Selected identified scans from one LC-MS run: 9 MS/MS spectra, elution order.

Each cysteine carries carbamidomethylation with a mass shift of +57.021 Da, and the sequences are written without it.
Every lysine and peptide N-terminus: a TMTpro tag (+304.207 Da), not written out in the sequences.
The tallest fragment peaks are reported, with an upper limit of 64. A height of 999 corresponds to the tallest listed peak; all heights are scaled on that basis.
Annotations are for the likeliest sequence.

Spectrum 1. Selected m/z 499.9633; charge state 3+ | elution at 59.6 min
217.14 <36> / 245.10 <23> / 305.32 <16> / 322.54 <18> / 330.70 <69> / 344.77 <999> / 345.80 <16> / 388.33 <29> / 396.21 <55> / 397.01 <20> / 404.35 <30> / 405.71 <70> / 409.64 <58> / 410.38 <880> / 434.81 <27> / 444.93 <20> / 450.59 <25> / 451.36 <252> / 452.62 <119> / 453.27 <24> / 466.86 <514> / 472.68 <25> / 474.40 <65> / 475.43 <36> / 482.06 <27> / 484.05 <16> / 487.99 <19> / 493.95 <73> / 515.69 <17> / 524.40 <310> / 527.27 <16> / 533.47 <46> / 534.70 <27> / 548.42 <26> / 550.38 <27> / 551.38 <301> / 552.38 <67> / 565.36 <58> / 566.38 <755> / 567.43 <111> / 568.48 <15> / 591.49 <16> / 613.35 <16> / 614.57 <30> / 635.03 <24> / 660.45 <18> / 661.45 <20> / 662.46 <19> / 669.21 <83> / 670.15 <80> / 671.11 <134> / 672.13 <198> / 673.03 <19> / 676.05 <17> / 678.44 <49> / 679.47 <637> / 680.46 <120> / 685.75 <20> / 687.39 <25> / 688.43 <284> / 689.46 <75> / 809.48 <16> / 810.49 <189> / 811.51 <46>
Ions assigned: y1 (451.36), y2 (566.38), y3 (679.47), y4 (810.49), y5^2 (474.40), b1 (404.35), b2 (551.38), b3 (688.43), b3^2 (344.77), b4^2 (410.38), b5^2 (466.86), b6^2 (524.40), b2 isotope (552.38), y2 isotope (567.43), y3 isotope (680.46), b3 isotope (689.46), y4 isotope (811.51)
Proposed sequence: VFHMLDK - high
Calculated mass: 1496.8671 Da | Precursor mass error: +0.7 ppm

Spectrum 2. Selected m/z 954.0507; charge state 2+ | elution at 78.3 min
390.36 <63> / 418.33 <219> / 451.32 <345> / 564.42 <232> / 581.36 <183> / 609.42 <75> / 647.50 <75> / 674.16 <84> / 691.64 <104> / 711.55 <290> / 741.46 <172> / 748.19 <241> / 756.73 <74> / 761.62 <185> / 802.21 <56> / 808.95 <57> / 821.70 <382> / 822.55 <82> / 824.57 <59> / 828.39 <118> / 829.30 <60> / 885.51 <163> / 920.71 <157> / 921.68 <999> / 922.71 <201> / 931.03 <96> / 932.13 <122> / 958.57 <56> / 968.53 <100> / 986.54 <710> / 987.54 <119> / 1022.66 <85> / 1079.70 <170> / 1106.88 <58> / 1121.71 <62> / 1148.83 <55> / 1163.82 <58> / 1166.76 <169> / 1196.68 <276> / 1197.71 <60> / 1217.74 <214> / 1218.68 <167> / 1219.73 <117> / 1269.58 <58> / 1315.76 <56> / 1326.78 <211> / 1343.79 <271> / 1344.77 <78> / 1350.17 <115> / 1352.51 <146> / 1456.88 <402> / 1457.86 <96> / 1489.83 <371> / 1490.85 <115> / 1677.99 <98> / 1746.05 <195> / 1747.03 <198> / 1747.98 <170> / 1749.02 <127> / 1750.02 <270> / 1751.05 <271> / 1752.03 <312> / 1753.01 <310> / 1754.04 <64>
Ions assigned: y1 (451.32), y2 (564.42), y3 (711.55), y4 (824.57), y5 (921.68), y6 (1022.66), y7 (1079.70), y8 (1166.76), y9 (1326.78), y10 (1489.83), b1 (418.33), b2 (581.36), b3 (741.46), b4 (828.39), b5 (885.51), b6 (986.54), b8 (1196.68), b9 (1343.79), b10 (1456.88), y8-H2O (1148.83), b6-H2O (968.53), a1 (390.36), a6 (958.57), a9 (1315.76), b4 isotope (829.30), y5 isotope (922.71), b6 isotope (987.54), b8 isotope (1197.71), b9 isotope (1344.77), b10 isotope (1457.86), y10 isotope (1490.85)
Proposed sequence: LYCSGTPLFLK - high
Calculated mass: 1906.0883 Da | Precursor mass error: -0.8 ppm

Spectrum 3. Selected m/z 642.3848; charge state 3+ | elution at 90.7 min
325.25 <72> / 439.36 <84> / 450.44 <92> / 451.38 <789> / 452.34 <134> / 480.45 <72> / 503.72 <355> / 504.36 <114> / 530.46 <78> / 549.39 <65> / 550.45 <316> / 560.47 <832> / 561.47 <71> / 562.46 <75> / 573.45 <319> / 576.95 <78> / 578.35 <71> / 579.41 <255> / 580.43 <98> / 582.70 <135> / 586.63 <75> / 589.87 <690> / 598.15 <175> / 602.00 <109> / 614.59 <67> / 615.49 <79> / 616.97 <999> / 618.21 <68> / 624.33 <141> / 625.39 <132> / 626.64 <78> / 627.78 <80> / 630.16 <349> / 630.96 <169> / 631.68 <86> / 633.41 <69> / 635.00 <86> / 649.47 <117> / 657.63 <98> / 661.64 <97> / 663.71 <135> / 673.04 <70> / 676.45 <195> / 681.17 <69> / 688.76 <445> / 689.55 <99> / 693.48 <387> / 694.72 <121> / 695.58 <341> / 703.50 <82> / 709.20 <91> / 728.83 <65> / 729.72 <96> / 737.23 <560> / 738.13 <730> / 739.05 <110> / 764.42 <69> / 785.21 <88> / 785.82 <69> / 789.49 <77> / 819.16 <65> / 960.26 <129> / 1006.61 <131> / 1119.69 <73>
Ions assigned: y1 (451.38), y2 (579.41), y3 (693.48), b4 (764.42), b5^2 (439.36), b6 (1006.61), b6^2 (503.72), b7 (1119.69), b7^2 (560.47), b8^2 (616.97), b10^2 (738.13), y2-NH3 (562.46), y3-NH3 (676.45), y4-NH3 (789.49), b3-H2O (633.41), y1 isotope (452.34), y2 isotope (580.43)
Proposed sequence: TMNILELINQK - fairly high
Calculated mass: 1924.1313 Da | Precursor mass error: +0.7 ppm

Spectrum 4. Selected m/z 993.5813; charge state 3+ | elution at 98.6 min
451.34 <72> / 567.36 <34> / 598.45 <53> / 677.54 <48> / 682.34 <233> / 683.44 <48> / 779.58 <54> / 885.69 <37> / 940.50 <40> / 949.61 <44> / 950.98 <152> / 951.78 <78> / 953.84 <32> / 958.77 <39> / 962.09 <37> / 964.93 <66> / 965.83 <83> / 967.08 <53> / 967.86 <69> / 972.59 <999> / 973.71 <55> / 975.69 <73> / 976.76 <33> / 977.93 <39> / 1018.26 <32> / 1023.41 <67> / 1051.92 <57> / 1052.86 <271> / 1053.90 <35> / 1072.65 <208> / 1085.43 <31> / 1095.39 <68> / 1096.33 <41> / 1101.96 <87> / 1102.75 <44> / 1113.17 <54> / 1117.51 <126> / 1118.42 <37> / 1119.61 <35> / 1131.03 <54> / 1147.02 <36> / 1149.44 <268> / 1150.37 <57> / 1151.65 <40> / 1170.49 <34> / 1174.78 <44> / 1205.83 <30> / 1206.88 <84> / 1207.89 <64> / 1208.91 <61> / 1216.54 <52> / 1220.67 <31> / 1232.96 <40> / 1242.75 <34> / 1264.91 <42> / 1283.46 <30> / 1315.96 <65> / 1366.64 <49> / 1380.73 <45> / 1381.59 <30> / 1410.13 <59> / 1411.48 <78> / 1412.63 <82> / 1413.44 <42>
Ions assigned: y1 (451.34), y10^2 (885.69), y13^2 (1072.65), y15^2 (1149.44), y16^2 (1206.88), b2 (567.36), b3 (682.34), b4 (779.58), b6 (949.61), b14^2 (1101.96), b15^2 (1151.65), b3 isotope (683.44)
Proposed sequence: FDDPGLM(+15.99)LM(+15.99)GFKPLVLLK - high
Calculated mass: 2977.7206 Da | Precursor mass error: +0.5 ppm

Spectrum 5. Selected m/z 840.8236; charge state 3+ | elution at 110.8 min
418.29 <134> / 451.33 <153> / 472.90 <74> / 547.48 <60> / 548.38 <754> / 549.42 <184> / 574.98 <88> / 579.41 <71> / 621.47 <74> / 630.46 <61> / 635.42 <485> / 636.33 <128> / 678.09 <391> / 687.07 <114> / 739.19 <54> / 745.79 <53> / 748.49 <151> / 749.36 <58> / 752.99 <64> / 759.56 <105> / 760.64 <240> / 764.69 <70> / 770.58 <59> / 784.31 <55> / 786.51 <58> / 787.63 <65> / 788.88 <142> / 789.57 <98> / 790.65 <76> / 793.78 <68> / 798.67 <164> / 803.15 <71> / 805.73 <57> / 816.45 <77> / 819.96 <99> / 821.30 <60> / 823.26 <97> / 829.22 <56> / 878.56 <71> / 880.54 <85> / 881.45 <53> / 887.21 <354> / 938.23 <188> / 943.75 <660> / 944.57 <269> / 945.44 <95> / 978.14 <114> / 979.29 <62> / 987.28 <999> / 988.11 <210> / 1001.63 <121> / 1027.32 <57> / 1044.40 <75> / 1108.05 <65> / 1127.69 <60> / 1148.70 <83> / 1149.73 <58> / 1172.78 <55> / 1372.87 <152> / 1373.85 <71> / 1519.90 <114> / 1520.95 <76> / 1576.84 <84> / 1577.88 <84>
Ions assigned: y1 (451.33), y2 (548.38), y3 (635.42), y4 (748.49), y7 (1001.63), y8 (1148.70), y8^2 (574.98), b1 (418.29), b8 (1172.78), b9^2 (630.46), b10 (1372.87), b10^2 (687.07), b11 (1519.90), b11^2 (760.64), b14^2 (887.21), b15^2 (943.75), b16^2 (987.28), b9-H2O^2 (621.47), b10-H2O^2 (678.09), b16-H2O^2 (978.14), y12^2 or b12^2 (788.88), y6 or b6 (944.57), b12 or y12 (1576.84), y2 isotope (549.42), y3 isotope (636.33), y4 isotope (749.36), y8 isotope (1149.73), b10 isotope (1373.85), b11 isotope (1520.95)
Proposed sequence: LPSINDLDSIFGPVLSPK - high
Calculated mass: 2519.4496 Da | Precursor mass error: -0.3 ppm

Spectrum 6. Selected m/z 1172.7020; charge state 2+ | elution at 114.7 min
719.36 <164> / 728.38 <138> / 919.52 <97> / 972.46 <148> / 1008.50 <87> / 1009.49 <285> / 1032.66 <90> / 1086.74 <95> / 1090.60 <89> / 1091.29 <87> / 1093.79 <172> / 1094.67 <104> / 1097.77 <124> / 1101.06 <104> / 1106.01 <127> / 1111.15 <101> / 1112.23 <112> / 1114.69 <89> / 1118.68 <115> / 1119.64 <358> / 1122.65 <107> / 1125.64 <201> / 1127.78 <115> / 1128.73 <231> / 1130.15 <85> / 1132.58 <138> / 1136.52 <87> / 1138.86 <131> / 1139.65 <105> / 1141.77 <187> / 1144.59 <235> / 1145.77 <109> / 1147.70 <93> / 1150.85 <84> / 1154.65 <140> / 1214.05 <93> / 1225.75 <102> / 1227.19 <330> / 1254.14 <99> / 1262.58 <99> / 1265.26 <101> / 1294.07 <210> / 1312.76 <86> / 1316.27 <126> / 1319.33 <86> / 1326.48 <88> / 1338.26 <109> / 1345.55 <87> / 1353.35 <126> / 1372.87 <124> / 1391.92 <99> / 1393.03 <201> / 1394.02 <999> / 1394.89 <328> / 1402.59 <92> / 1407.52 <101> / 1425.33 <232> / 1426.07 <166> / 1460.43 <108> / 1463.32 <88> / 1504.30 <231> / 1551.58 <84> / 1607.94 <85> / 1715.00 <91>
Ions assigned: y6 (719.36), y8 (919.52), y9 (1032.66), y12 (1372.87), y15 (1715.00), b6 (972.46), b7 (1086.74), b9 (1312.76), b10 (1426.07), b12-H2O (1607.94)
Proposed sequence: VLILNDNLLLSLPSNVFR - fairly high
Calculated mass: 2343.3851 Da | Precursor mass error: +1.9 ppm

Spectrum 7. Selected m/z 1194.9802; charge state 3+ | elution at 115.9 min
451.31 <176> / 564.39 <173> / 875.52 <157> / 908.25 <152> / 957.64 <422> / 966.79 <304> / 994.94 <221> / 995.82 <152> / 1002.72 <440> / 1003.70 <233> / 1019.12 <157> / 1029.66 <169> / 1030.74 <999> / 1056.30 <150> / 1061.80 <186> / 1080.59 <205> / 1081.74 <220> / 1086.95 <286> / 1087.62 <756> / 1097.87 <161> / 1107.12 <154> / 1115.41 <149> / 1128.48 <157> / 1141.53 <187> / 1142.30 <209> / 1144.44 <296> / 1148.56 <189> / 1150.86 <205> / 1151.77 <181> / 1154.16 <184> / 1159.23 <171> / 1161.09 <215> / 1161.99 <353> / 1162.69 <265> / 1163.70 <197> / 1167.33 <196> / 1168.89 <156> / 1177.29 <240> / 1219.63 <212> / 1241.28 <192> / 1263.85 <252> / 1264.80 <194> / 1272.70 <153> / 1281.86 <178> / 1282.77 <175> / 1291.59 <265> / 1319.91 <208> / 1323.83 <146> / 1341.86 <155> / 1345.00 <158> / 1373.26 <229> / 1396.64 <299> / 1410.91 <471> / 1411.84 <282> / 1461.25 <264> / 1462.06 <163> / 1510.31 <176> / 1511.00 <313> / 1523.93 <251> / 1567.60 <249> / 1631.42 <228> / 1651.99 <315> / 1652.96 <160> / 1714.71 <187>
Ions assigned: y1 (451.31), y2 (564.39), y6 (1002.72), y7 (1162.69), y8 (1263.85), y9 (1410.91), y10 (1523.93), y12 (1651.99), b5 (875.52), b8 (1272.70), b16^2 (966.79), b17^2 (994.94), b18^2 (1030.74), b26^2 (1510.31), b15-H2O^2 (908.25), b16-H2O^2 (957.64), y6 isotope (1003.70), y7 isotope (1163.70), y8 isotope (1264.80), y9 isotope (1411.84), y12 isotope (1652.96)
Proposed sequence: ENTLLHLFAGGCGGTVGAIFTCPLEVIK - fairly high
Calculated mass: 3581.9235 Da | Precursor mass error: -1.3 ppm

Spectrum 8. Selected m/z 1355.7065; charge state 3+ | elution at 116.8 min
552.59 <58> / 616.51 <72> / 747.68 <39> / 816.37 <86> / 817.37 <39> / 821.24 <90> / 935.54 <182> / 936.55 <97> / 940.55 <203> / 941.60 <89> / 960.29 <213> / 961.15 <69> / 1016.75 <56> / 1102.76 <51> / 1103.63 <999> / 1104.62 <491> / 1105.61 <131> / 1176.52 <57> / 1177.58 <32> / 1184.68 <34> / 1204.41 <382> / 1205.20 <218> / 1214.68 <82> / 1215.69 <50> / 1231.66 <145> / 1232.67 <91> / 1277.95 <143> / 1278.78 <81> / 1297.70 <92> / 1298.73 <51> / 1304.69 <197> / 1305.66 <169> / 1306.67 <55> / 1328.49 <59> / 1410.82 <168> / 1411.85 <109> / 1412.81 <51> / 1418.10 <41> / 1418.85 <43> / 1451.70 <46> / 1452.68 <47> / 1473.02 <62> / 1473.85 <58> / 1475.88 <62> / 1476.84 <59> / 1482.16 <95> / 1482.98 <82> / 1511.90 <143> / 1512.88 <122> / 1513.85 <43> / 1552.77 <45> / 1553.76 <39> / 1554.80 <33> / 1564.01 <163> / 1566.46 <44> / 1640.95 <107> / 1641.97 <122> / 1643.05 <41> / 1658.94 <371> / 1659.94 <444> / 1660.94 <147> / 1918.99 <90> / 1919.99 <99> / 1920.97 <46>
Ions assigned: y6 (935.54), y8 (1103.63), y9 (1231.66), y9^2 (616.51), y11 (1475.88), y15 (1918.99), y15^2 (960.29), y16^2 (1016.75), y19^2 (1204.41), y20^2 (1277.95), b6 (940.55), b8 (1184.68), b9 (1297.70), b10 (1410.82), b11 (1511.90), b12 (1658.94), b23^2 (1482.16), y9-NH3 (1214.68), b12-H2O (1640.95), b12-NH3 (1641.97), b23-H2O^2 (1473.02), y6 isotope (936.55), b6 isotope (941.60), y8 isotope (1104.62), y9-NH3 isotope (1215.69), y9 isotope (1232.67), b9 isotope (1298.73), b10 isotope (1411.85), y11 isotope (1476.84), b11 isotope (1512.88), b12-NH3 isotope (1643.05), b12 isotope (1659.94), y15 isotope (1919.99)
Proposed sequence: LGSNTYPFLLTFPDYLPCSVMLQPAPQDSGK - fairly high
Calculated mass: 4064.0924 Da | Precursor mass error: +1.3 ppm

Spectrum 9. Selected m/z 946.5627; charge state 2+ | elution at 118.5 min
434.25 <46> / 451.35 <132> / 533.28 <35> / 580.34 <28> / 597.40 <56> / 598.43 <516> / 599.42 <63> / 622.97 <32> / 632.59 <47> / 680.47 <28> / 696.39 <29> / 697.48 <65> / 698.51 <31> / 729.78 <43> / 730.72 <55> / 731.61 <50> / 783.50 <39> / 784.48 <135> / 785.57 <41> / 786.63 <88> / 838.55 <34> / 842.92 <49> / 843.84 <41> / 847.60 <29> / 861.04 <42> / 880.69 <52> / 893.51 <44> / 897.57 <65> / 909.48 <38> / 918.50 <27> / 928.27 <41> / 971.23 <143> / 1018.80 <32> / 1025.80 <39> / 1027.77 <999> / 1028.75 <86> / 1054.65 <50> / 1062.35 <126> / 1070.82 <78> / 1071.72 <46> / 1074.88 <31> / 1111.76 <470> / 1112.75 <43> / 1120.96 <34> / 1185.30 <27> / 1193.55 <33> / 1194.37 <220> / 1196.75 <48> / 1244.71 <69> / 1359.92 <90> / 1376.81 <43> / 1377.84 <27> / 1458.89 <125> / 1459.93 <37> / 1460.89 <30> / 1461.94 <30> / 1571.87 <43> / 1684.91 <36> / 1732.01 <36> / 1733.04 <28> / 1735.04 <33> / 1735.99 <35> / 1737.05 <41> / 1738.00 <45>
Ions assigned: y7 (783.50), y10 (1054.65), y12 (1196.75), y12^2 (598.43), y13 (1359.92), y13^2 (680.47), y14 (1458.89), b1 (434.25), b2 (533.28), b3 (696.39), b5 (838.55), b6 (909.48), y14 isotope (1459.93)
Proposed sequence: EVYAAAAEVLGLILR - fairly high
Calculated mass: 1891.1103 Da | Precursor mass error: +0.3 ppm

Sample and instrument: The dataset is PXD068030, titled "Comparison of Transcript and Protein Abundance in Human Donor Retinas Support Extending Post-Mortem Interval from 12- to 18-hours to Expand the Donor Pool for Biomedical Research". Species: Homo sapiens. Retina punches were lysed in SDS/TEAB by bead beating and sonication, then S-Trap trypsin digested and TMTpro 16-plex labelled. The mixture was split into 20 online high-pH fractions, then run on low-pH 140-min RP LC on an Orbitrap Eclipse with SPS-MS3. Proteolysis was carried out with trypsin. Instrument: Orbitrap Eclipse, CID. MS2 resolution: low (0.5 m/z tolerance).